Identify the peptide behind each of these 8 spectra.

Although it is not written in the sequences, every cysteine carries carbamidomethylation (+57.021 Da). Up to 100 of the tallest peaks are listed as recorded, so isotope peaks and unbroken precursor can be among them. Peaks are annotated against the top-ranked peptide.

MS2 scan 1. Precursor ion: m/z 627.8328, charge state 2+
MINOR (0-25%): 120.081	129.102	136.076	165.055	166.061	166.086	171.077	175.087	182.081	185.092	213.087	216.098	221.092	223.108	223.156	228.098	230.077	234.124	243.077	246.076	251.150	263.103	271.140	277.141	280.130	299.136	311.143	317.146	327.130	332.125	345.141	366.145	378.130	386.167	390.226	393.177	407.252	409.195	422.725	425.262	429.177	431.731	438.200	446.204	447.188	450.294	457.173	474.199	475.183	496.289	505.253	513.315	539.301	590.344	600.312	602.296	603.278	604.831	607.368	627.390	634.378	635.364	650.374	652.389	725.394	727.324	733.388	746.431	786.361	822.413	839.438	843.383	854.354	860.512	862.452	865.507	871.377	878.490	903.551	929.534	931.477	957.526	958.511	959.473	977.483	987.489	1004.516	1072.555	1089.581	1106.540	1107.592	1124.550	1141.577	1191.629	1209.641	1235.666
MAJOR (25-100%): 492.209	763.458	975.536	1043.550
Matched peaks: 166.09 is y1 +F | 280.13 is y2 +N | 492.21 is y4 +PD | 733.39 is y6 +IK | 1004.52 is y8 +RD | 1141.58 is y9 +H | 251.15 is b2 +IH | 407.25 is b3 +R | 635.36 is b5 +DI | 763.46 is b6 +K | 860.51 is b7 +P | 975.54 is b8 +D | 1089.58 is b9 +N | 263.10 is y2-NH3 | 378.13 is y3-NH3 | 474.20 is y4-H2O | 475.18 is y4-NH3 | 602.30 is y5-H2O | 603.28 is y5-NH3 | 987.49 is y8-NH3 | 1124.55 is y9-NH3 | 390.23 is b3-NH3 | 505.25 is b4-NH3 | 746.43 is b6-NH3 | 957.53 is b8-H2O | 958.51 is b8-NH3 | 1072.56 is b9-NH3 | 223.16 is a2 | 607.37 is a5 | 185.09 is int. PD-CO | 213.09 is int. PD | 230.08 is int. DN | 327.13 is int. PDN | 409.20 is int. HRD | 513.32 is int. RDIK | 120.08 is imm(F)
Candidates:
  IHRDIKPDNF, probability 99%

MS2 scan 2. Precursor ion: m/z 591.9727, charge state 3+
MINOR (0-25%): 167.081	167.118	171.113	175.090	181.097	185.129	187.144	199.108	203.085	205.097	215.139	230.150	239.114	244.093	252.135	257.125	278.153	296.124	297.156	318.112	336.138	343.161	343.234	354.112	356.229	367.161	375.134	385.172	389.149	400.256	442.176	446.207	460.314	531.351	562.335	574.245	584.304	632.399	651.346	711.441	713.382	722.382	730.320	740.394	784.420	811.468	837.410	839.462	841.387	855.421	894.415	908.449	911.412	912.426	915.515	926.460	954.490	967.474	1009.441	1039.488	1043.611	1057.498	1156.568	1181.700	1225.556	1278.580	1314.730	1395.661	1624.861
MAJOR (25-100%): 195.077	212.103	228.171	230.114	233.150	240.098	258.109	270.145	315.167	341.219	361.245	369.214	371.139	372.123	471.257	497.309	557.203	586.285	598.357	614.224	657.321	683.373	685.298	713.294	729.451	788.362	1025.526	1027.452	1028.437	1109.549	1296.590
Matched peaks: 233.15 is y2 +TL | 361.25 is y3 +K | 460.31 is y4 +V | 531.35 is y5 +A | 632.40 is y6 +T | 729.45 is y7 +P | 915.52 is y9 +AD | 1043.61 is y10 +K | 1314.73 is y13 +DGV | 258.11 is b2 +QE | 389.15 is b3 +M | 215.14 is y2-H2O | 343.23 is y3-H2O | 711.44 is y7-H2O | 1181.70 is y12-H2O | 240.10 is b2-H2O | 371.14 is b3-H2O | 372.12 is b3-NH3 | 442.18 is b4-H2O | 557.20 is b5-H2O | 614.22 is b6-H2O | 713.29 is b7-H2O | 841.39 is b8-H2O | 1027.45 is b10-H2O | 1028.44 is b10-NH3 | 1225.56 is b12-H2O | 1296.59 is b13-H2O | 1395.66 is b14-H2O | 230.11 is a2 | 171.11 is int. AV | 175.09 is int. MA-CO | 181.10 is int. PT-H2O | 199.11 is int. PT | 203.09 is int. MA | 228.17 is int. VK | 230.15 is int. KT | 244.09 is int. ADG | 252.14 is int. PTA-H2O | 270.15 is int. PTA | 315.17 is int. KAD | 318.11 is int. MAD | 343.16 is int. ADGV | 356.23 is int. GVKA | 369.21 is int. PTAV | 375.13 is int. MADG | 385.17 is int. ADPT | 400.26 is int. TAVK | 497.31 is int. PTAVK | 598.36 is int. PTAVKT
Candidates:
  QEMADGVKADPTAVKTL, probability 99%

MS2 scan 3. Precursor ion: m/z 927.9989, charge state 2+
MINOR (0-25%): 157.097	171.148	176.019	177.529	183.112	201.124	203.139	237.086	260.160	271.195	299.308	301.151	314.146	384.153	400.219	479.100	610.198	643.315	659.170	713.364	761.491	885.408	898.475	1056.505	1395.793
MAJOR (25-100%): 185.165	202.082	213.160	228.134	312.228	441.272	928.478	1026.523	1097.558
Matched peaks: 203.14 is y2 +AL | 260.16 is y3 +G | 213.16 is b2 +LV | 312.23 is b3 +V | 441.27 is b4 +E | 1026.52 is b10 | 1097.56 is b11 +A | 185.17 is a2 | 157.10 is int. VG | 202.08 is int. SN | 228.13 is int. VGA | 301.15 is int. VSN | 314.15 is int. QAN | 400.22 is int. VSNV
Candidates:
  LVVEGSQANQAVSNVVGAL, probability 90%

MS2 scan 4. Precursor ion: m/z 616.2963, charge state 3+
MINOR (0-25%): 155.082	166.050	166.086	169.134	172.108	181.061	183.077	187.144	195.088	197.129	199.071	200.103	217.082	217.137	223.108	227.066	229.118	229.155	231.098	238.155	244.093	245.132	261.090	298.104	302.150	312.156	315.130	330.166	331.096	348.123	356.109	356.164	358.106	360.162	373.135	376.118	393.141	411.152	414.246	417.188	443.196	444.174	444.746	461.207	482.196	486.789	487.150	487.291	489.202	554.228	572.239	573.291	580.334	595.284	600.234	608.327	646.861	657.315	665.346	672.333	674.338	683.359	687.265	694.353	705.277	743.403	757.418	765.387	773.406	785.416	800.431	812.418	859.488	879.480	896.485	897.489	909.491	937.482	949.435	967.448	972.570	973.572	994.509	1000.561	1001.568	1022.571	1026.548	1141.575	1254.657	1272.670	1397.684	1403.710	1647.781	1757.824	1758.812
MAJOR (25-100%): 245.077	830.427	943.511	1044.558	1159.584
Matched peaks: 166.09 is y1 +F | 223.11 is y2 +G | 417.19 is y4 +GH | 573.29 is y5 +R | 674.34 is y6 +T | 773.41 is y7 +V | 830.43 is y8 +G | 943.51 is y9 +I | 1044.56 is y10 +T | 1159.58 is y11 +D | 1272.67 is y12 +I | 1403.71 is y13 +M | 1647.78 is y15 +DE | 200.10 is b2 +AQ | 315.13 is b3 +D | 444.17 is b4 +E | 657.32 is y6-NH3 | 812.42 is y8-H2O | 1026.55 is y10-H2O | 1141.58 is y11-H2O | 1254.66 is y12-H2O | 1757.82 is y16-H2O | 183.08 is b2-NH3 | 298.10 is b3-NH3 | 172.11 is a2 | 195.09 is int. GH | 199.07 is int. DT-H2O | 217.08 is int. DT | 217.14 is int. MI-CO | 227.07 is int. DE-H2O | 229.12 is int. ID | 244.09 is int. QD | 245.08 is int. DE | 245.13 is int. MI | 261.09 is int. EM | 312.16 is int. IDT-H2O | 330.17 is int. IDT | 358.11 is int. DEM-H2O | 360.16 is int. MID | 373.14 is int. QDE | 376.12 is int. DEM | 414.25 is int. GVTR | 461.21 is int. MIDT | 489.20 is int. DEMI
Candidates:
  AQDEMIDTIGVTRGHGF, probability 99%

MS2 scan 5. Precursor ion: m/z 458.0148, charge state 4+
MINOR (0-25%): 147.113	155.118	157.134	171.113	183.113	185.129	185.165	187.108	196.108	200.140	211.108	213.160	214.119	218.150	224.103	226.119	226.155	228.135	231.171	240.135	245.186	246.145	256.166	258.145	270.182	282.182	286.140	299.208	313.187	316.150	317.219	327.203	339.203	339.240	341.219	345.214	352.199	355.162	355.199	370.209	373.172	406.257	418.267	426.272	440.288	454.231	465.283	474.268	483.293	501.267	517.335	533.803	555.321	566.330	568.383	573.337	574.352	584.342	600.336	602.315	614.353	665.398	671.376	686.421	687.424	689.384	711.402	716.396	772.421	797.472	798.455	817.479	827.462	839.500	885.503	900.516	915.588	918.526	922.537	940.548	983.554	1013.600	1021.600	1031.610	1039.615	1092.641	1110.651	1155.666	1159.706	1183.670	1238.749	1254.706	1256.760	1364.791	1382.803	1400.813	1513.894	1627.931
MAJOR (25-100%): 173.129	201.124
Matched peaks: 370.21 is b4 | 483.29 is b5 +I | 584.34 is b6 +T | 827.46 is b8 +KD | 983.55 is b10 +GV | 1183.67 is b12 +TV | 1254.71 is b13 +A | 1382.80 is b14 +K | 614.35 is y12-H2O++ | 224.10 is b3-H2O | 352.20 is b4-H2O | 465.28 is b5-H2O | 566.33 is b6-H2O | 533.80 is b11-H2O++ | 1364.79 is b14-H2O | 214.12 is a3
Candidates:
  GSPKITKDGVTVAKSIDL, probability 90%

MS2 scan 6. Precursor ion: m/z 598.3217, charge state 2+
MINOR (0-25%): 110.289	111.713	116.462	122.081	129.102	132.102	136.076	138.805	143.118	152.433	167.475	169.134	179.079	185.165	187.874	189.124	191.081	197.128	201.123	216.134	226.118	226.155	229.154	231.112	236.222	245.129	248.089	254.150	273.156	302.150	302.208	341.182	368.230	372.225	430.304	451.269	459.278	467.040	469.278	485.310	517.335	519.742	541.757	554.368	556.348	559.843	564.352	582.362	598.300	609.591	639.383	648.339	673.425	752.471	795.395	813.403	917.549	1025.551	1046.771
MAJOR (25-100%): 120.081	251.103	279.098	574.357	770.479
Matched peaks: 132.10 is y1 +L | 189.12 is y2 +G | 302.21 is y3 +I | 430.30 is y4 +K | 517.34 is y5 +S | 574.36 is y6 +G | 673.43 is y7 +V | 770.48 is y8 +P | 917.55 is y9 +F | 459.28 is y9++ | 279.10 is b2 +DY | 556.35 is y6-H2O | 752.47 is y8-H2O | 251.10 is a2 | 169.13 is int. PV-CO | 197.13 is int. PV | 216.13 is int. SK | 245.13 is int. FP | 254.15 is int. PVG | 273.16 is int. GSK | 341.18 is int. PVGS | 372.23 is int. VGSK | 469.28 is int. PVGSK | 582.36 is int. PVGSKI | 120.08 is imm(F) | 136.08 is imm(Y)
Candidates:
  DYFPVGSKIGL, probability 99%

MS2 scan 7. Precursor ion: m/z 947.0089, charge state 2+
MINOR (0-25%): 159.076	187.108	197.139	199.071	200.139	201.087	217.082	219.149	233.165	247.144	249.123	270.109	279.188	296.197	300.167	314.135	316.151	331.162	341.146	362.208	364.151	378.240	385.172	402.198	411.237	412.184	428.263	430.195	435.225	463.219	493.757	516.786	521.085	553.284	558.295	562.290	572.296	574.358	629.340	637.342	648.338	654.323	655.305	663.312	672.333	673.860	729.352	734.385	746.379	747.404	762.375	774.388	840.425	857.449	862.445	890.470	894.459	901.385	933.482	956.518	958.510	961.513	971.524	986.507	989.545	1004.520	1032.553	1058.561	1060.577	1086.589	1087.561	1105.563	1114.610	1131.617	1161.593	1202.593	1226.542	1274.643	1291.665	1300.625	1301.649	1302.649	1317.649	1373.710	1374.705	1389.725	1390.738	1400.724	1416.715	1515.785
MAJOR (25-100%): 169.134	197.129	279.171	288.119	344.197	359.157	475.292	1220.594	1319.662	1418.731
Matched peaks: 279.17 is y2 +FL | 378.24 is y3 +V | 475.29 is y4 +P | 574.36 is y5 +V | 159.08 is b2 +AS | 288.12 is b3 +E | 359.16 is b4 +A | 430.20 is b5 +A | 558.30 is b6 +K | 672.33 is b7 +N | 729.35 is b8 +G | 857.45 is b9 +K | 1004.52 is b10 +F | 1105.56 is b11 +T | 553.28 is b11++ | 1220.59 is b12 +D | 1319.66 is b13 +V | 1418.73 is b14 +V | 1515.79 is b15 +P | 270.11 is b3-H2O | 341.15 is b4-H2O | 412.18 is b5-H2O | 654.32 is b7-H2O | 655.31 is b7-NH3 | 840.43 is b9-NH3 | 986.51 is b10-H2O | 493.76 is b10-H2O++ | 1087.56 is b11-H2O | 1202.59 is b12-H2O | 1301.65 is b13-H2O | 1400.72 is b14-H2O | 331.16 is a4 | 402.20 is a5 | 1291.67 is a13 | 1390.74 is a14 | 169.13 is int. VP-CO | 197.13 is int. VP | 199.07 is int. SE-H2O | 200.14 is int. AK | 201.09 is int. EA | 217.08 is int. SE | 219.15 is int. VF-CO | 247.14 is int. VF | 249.12 is int. FT | 296.20 is int. VVP | 300.17 is int. KNG | 316.15 is int. TDV | 344.20 is int. PVF | 364.15 is int. FTD | 428.26 is int. KNGK | 463.22 is int. FTDV
Candidates:
  ASEAAKNGKFTDVVPVFL, probability 99%

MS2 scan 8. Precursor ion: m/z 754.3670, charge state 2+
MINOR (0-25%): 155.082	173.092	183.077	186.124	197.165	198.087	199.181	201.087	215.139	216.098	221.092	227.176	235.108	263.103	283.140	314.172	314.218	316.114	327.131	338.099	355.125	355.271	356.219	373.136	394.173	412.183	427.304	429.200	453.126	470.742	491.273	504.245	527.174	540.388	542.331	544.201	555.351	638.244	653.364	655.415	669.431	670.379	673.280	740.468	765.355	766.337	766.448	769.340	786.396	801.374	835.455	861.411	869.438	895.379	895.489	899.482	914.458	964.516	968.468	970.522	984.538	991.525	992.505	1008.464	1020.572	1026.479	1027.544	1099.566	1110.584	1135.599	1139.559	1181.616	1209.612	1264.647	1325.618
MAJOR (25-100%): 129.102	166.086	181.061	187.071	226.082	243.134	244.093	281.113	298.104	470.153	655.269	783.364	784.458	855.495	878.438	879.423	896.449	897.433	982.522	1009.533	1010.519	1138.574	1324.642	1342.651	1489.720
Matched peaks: 166.09 is y1 +F | 281.11 is y2 +D | 835.46 is y7 | 1020.57 is y9 +GK | 1135.60 is y10 +D | 1264.65 is y11 +E | 244.09 is b2 +QD | 373.14 is b3 +E | 673.28 is b6 +DGK | 801.37 is b7 +K | 914.46 is b8 +L | 1027.54 is b9 +I | 1342.65 is b12 +EAD | 263.10 is y2-H2O | 226.08 is b2-H2O | 355.13 is b3-H2O | 470.15 is b4-H2O | 527.17 is b5-H2O | 655.27 is b6-H2O | 783.36 is b7-H2O | 896.45 is b8-H2O | 897.43 is b8-NH3 | 1009.53 is b9-H2O | 1010.52 is b9-NH3 | 1138.57 is b10-H2O | 1139.56 is b10-NH3 | 1209.61 is b11-H2O | 1324.64 is b12-H2O | 1325.62 is b12-NH3 | 216.10 is a2 | 173.09 is int. EA-CO | 183.08 is int. EA-H2O | 186.12 is int. GK | 187.07 is int. AD | 199.18 is int. LI-CO | 201.09 is int. EA | 215.14 is int. IE-CO | 227.18 is int. LI | 243.13 is int. IE | 298.10 is int. EAD-H2O | 314.17 is int. IEA | 314.22 is int. GKK | 316.11 is int. EAD | 355.27 is int. KLI | 356.22 is int. LIE | 427.30 is int. GKKL | 429.20 is int. IEAD
Candidates:
  QDEDGKKLIEADF, probability 99%

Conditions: Sample source (organism): Caenorhabditis elegans. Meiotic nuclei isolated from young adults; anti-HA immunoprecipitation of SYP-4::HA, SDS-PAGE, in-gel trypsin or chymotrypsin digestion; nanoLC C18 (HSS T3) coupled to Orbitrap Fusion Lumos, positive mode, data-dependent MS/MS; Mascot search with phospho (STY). The digest was prepared with chymotrypsin.